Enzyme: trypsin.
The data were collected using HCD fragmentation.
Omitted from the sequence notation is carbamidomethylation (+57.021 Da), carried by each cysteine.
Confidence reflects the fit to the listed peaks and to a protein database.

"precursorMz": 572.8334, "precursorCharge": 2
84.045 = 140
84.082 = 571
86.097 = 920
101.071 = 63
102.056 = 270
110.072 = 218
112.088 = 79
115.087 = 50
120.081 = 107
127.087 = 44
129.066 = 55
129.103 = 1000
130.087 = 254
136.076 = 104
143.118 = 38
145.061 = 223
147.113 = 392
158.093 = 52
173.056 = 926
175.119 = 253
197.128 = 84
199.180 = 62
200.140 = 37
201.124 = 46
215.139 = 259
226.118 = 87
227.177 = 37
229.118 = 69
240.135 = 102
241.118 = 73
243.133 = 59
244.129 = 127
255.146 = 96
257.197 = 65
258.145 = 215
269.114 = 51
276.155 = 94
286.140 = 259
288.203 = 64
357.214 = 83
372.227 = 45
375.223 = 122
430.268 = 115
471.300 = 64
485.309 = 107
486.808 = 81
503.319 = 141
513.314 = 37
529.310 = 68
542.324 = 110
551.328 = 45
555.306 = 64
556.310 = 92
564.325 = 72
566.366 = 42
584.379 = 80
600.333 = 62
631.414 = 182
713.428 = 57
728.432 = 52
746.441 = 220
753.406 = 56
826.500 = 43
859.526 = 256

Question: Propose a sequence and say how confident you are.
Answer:
* (+43.01)-EILDKKVEK: 99%

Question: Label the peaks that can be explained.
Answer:
ion	m/z
y1-H2O	129.10
b1	173.06
imm. L/I	86.10
imm. K-NH3	84.08
y1	147.11
imm. E	102.06
b2	286.14
y7	859.53
y1-NH3	130.09
a1	145.06
y6	746.44
a2	258.15
y5	631.41
y4	503.32
imm. E-H2O	84.05
int. DK	244.13
y3	375.22
y7²⁺	430.27
y4-H2O	485.31
y2	276.16
y3-H2O	357.21
y8²⁺	486.81
int. LD	229.12
int. KK	257.20
int. IL-CO	199.18
y6-H2O	728.43
int. LD-CO	201.12
int. DKK	372.23
int. IL	227.18

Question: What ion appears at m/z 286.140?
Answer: The annotation at m/z 286.140 is b2, which stands for the first 2 residues (EI), charge 1+.